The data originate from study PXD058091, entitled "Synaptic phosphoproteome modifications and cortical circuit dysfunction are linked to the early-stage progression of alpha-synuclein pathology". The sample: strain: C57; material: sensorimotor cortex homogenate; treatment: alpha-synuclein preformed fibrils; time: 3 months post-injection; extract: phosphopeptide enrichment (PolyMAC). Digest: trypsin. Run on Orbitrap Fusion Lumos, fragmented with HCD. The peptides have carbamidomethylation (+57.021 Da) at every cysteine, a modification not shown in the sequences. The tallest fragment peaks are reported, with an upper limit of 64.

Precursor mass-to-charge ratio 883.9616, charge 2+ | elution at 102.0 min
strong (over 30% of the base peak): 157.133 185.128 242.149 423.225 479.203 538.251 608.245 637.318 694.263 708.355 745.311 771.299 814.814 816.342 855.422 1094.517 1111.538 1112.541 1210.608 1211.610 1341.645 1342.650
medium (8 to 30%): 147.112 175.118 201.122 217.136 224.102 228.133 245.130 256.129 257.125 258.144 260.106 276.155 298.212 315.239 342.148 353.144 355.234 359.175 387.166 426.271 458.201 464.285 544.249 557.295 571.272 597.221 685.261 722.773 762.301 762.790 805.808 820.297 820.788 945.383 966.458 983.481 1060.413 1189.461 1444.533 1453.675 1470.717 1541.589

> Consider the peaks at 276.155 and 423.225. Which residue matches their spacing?
Difference 147.070, in line with phenylalanine (F) (residue mass 147.068).

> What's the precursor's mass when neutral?
By the relation M = (m/z − 1.00728) × 2, M is 1765.909 Da.

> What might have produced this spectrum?
ALLQMVQQFAVDFEK - confident, 99%

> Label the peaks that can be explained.
147.11 is y1; 276.16 is y2; 423.23 is y3; 538.25 is y4; 637.32 is y5; 708.36 is y6; 855.42 is y7; 983.48 is y8; 1111.54 is y9; 1210.61 is y10; 1341.65 is y11; 185.13 is b2; 298.21 is b3; 426.27 is b4; 258.14 is y2-H2O; 966.46 is y8-NH3; 1094.52 is y9-NH3; 157.13 is a2; 355.23 is internal LLQ; 359.18 is internal QMV; 1112.54 is y9 13C; 1211.61 is y10 13C; 1342.65 is y11 13C

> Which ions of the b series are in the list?
b2, b3 and b4.

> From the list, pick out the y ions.
y1, y2, y3, y4, y5, y6, y7, y8, y9, y10 and y11.

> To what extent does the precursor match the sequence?
The theoretical m/z is 883.9609, which gives an error of +0.8 ppm.